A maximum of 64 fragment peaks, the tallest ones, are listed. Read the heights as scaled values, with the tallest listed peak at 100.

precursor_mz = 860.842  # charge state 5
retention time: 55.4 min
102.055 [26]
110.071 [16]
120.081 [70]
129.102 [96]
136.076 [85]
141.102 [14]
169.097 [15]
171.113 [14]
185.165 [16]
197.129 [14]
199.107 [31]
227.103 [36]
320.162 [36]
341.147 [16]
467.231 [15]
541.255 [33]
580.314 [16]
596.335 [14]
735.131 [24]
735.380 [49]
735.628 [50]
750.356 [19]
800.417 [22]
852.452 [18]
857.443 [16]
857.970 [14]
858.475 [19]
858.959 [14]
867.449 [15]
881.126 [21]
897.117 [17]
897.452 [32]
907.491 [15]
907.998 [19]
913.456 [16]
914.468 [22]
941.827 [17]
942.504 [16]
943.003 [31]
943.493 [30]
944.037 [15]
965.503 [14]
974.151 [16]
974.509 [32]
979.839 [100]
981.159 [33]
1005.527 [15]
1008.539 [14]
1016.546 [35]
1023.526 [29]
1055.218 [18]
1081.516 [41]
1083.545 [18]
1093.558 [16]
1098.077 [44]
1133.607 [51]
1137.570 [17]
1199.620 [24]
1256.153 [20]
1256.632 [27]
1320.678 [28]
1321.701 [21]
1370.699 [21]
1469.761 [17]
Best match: GVYFLADTGVNPEPTVENMAYFAVETAKMARHMLGKSVR
Conf.: fairly high
Formula: C191H299N51O56S3
Backbone bonds with an ion: 14 of 38
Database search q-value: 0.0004
Source protein: Phosphate acetyltransferase (Amuc_1428, B2UKX7)
Organism: Akkermansia muciniphila
Residues the ladder does not order: G1-Y3, A6-V10, P12-E13, P14-V16, N18-M19, E25-R39
Labelled peaks: 857.970 y15 2+, 907.491 y16 2+, 943.003 y17 2+, 1016.546 y18 2+, 1098.077 y19 2+, 1133.607 y20 2+, 1256.153 y22 2+, 1320.678 y23 2+, 979.839 y26 3+, 1055.218 y28 3+, 320.162 b3, 467.231 b4, 580.314 b5, 1023.526 b10, 1137.570 b11, 129.102 a2, 857.443 p-NH3 5+, 171.113 AV internal, 199.107 PT internal, 227.103 PE internal, 341.147 NPE internal, 102.055 E immonium, 110.071 H immonium, 120.081 F immonium, 136.076 Y immonium, 858.475 y15 2+ isotope, 907.998 y16 2+ isotope

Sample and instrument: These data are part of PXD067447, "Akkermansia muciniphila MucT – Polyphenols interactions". The sample was taken from Akkermansia muciniphila ATCC BAA-835. Sample details: strain: MucT (ATCC BAA-835); material: cells; medium: basal medium; treatment: vehicle control; time: 12 h. The peptides result from digestion with trypsin. Fragmentation: HCD; instrument: Orbitrap Exploris 480.